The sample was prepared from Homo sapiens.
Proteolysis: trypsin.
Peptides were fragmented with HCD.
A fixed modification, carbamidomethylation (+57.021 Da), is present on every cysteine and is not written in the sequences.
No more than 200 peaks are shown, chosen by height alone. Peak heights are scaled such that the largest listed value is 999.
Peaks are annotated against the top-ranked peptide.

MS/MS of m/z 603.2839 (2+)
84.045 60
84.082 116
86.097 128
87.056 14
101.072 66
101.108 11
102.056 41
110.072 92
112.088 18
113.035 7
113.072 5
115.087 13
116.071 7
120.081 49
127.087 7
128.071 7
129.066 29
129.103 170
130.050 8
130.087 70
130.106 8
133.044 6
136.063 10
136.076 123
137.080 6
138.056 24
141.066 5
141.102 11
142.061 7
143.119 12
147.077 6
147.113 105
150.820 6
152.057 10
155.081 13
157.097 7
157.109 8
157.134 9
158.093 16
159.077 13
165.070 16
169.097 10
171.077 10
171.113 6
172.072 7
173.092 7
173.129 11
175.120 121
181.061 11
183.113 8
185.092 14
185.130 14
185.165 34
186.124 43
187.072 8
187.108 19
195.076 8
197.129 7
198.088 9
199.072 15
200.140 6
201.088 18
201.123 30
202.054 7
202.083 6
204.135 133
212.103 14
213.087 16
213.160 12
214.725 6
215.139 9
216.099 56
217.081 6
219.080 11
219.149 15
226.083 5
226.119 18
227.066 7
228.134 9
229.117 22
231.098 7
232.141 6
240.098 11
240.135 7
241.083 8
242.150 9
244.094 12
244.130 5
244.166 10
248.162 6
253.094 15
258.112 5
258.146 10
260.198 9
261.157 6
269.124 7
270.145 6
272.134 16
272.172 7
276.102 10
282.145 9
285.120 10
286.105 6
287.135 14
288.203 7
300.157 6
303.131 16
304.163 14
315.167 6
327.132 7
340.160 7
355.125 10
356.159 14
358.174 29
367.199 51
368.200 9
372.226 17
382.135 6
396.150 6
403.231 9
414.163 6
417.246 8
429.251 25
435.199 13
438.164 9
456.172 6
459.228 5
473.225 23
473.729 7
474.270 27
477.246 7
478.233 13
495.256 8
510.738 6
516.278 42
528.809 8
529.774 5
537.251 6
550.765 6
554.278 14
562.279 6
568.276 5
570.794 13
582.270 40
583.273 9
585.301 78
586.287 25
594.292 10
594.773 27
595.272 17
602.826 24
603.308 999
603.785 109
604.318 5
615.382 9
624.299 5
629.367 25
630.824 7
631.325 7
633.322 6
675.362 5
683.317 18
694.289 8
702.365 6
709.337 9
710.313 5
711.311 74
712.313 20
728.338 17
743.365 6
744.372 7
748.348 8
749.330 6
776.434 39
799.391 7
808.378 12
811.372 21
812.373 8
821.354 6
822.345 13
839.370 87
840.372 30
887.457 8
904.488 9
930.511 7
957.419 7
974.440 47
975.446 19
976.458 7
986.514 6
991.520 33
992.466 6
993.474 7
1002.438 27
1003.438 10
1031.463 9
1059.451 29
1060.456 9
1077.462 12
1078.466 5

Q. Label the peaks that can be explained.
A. y1 +K at 147.113, y2 +G at 204.135, y3 +Y at 367.199, y4 +Q at 495.256, y5 +E at 624.299, b2 +RD at 272.134, b3 +Y at 435.199, b4 +F at 582.270, b5 +E at 711.311, b5^2 at 356.159, b6 +Q at 839.370, b7 +Y at 1002.438, b8 +G at 1059.451, y1-H2O at 129.103, y1-NH3 at 130.087, y2-H2O at 186.124, y2-NH3 at 187.108, y4-H2O at 477.246, y4-NH3 at 478.233, b5-NH3 at 694.289, b6-H2O at 821.354, b6-NH3 at 822.345, a4 at 554.278, a5 at 683.317, a6 at 811.372, a7 at 974.440, a8 at 1031.463, precursor-NH3^2 at 594.773, imm E-H2O at 84.045, imm K-NH3 at 84.082, imm Q at 101.072, imm K at 101.108, imm E at 102.056, imm R-NH3 at 112.088, imm F at 120.081, imm Y at 136.076, y1-H2O iso1 at 130.106, imm Y iso1 at 137.080, y3 iso1 at 368.200, b4 iso1 at 583.273, precursor-NH3^2 iso1 at 595.272, b5 iso1 at 712.313, a6 iso1 at 812.373, b6 iso1 at 840.372, a7 iso1 at 975.446, a7 iso2 at 976.458, b7 iso1 at 1003.438, b8 iso1 at 1060.456

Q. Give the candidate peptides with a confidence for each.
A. RDYFEQYGK
Certainty: 0.99
Runners-up: -

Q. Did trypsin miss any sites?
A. No cut occurred after R1, so the count is 1.